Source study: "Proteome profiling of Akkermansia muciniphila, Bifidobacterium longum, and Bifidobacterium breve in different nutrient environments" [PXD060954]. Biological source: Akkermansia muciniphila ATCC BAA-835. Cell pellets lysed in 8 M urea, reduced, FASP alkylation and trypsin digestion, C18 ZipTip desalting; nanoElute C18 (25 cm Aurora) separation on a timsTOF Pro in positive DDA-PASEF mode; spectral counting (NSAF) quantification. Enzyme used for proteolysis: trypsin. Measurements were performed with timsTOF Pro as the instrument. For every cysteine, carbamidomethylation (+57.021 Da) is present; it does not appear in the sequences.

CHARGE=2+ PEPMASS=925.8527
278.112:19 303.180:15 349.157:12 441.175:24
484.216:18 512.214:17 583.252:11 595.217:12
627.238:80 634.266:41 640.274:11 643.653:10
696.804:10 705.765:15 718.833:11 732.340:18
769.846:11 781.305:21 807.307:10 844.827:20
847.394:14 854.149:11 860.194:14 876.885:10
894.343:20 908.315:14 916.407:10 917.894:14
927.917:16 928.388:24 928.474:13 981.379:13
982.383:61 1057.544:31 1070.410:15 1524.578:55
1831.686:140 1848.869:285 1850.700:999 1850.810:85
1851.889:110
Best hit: YYNADGGEAEM[Oxidation]CGNGAR [strong]
PTMs: oxidation on M11
Chemical formula: C73H107N23O30S2
Calculated mass: 1849.6996 Da
Intensity explained: 56%
Backbone bonds with an ion: 8 of 16
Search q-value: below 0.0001
Protein's organism: Akkermansia muciniphila
Labelled peaks:
278.112:19[?] 303.180:15[y(3)] 349.157:12[?] 441.175:24[b(3)]
484.216:18[a(4)] 512.214:17[b(4)] 583.252:11[?] 595.217:12[?]
627.238:80[b(5)] 634.266:41[y(6)] 640.274:11[?] 643.653:10[?]
696.804:10[?] 705.765:15[y(14)(2+)] 718.833:11[?] 732.340:18[?]
769.846:11[?] 781.305:21[y(7)] 807.307:10[?] 844.827:20[?]
847.394:14[?] 854.149:11[?] 860.194:14[?] 876.885:10[?]
894.343:20[?] 908.315:14[?] 916.407:10[?] 917.894:14[?]
927.917:16[?] 928.388:24[?] 928.474:13[?] 981.379:13[y(9)]
982.383:61[?] 1057.544:31[?] 1070.410:15[b(10)] 1524.578:55[y(15)]
1831.686:140[?] 1848.869:285[?] 1850.700:999[p] 1850.810:85[?]
1851.889:110[?]